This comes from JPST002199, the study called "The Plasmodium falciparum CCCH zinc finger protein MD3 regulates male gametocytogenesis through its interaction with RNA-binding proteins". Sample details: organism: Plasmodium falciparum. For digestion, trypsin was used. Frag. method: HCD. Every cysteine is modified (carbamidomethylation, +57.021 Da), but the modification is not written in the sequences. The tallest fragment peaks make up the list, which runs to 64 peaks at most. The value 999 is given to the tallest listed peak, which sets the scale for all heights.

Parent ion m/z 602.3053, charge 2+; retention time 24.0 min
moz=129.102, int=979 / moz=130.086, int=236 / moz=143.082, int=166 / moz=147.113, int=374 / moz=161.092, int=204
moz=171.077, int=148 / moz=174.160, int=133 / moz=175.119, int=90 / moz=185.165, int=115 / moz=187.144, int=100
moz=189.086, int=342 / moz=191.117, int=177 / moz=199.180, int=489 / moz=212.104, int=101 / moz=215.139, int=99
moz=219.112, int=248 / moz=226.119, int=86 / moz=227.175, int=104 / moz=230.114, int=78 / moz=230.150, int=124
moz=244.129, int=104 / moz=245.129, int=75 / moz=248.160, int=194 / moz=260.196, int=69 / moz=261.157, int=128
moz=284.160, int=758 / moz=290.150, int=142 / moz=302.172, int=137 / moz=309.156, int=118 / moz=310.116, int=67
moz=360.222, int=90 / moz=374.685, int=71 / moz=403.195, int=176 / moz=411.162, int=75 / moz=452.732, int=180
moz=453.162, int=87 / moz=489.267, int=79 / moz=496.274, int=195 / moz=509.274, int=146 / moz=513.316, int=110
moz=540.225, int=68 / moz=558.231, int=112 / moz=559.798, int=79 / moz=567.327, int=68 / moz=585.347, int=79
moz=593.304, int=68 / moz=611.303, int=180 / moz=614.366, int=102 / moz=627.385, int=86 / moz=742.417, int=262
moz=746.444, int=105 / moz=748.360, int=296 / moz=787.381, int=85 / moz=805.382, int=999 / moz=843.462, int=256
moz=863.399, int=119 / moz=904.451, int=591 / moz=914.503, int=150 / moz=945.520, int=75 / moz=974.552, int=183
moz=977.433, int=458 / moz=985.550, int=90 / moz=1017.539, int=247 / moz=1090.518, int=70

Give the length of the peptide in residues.
A total of 10 residues.

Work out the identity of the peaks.
  147.113 y1
  260.196 y2
  748.360 y6
  374.685 y6^2
  863.399 y7
  977.433 y8
  1090.518 y9
  227.175 b2
  129.102 y1-18
  130.086 y1-17
  199.180 a2
  593.304 p-18^2

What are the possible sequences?
IINDMNNELK
Reliability: high, 99%

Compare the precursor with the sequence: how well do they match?
The error is -0.4 ppm relative to the theoretical m/z of 602.3055.